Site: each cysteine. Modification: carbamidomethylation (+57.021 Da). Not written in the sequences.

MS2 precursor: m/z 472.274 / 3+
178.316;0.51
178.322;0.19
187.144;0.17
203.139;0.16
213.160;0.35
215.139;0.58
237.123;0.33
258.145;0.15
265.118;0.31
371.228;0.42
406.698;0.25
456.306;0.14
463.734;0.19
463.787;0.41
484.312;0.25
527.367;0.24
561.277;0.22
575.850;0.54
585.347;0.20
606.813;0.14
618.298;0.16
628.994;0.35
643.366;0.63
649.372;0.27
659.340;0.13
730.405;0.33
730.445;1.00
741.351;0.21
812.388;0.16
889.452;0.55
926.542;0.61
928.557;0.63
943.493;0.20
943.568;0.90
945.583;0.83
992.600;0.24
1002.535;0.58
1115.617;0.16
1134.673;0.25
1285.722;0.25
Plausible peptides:
1. TYAAHGATVLLLGK, confident
Elemental formula: C65H107N17O18 | Intensity explained: 33% | Backbone bonds with an ion: 9 of 13 | Precursor neutral mass: 1413.800 Da
Peak identities:
178.316;0.51 (?)
178.322;0.19 (?)
187.144;0.17 (?)
203.139;0.16 (?)
213.160;0.35 (?)
215.139;0.58 (?)
237.123;0.33 (a2)
258.145;0.15 (?)
265.118;0.31 (b2)
371.228;0.42 (?)
406.698;0.25 (?)
456.306;0.14 (?)
463.734;0.19 (?)
463.787;0.41 (?)
484.312;0.25 (?)
527.367;0.24 (z5)
561.277;0.22 (c5)
575.850;0.54 (y12²⁺)
585.347;0.20 (?)
606.813;0.14 (?)
618.298;0.16 (c6)
628.994;0.35 (?)
643.366;0.63 (c13²⁺)
649.372;0.27 (z13²⁺)
659.340;0.13 (?)
730.405;0.33 (?)
730.445;1.00 (?)
741.351;0.21 (?)
812.388;0.16 (?)
889.452;0.55 (c9)
926.542;0.61 (?)
928.557;0.63 (?)
943.493;0.20 (?)
943.568;0.90 (?)
945.583;0.83 (?)
992.600;0.24 (z10)
1002.535;0.58 (c10)
1115.617;0.16 (c11)
1134.673;0.25 (z12)
1285.722;0.25 (c13)

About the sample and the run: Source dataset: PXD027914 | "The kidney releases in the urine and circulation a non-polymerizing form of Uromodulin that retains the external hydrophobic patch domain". Sample conditions: organism: Homo sapiens; method: Orbitrap Fusion Lumos, trypsin digest, EThcD. Proteins were subjected to digestion with trypsin. MS2 fragmentation method: EThcD.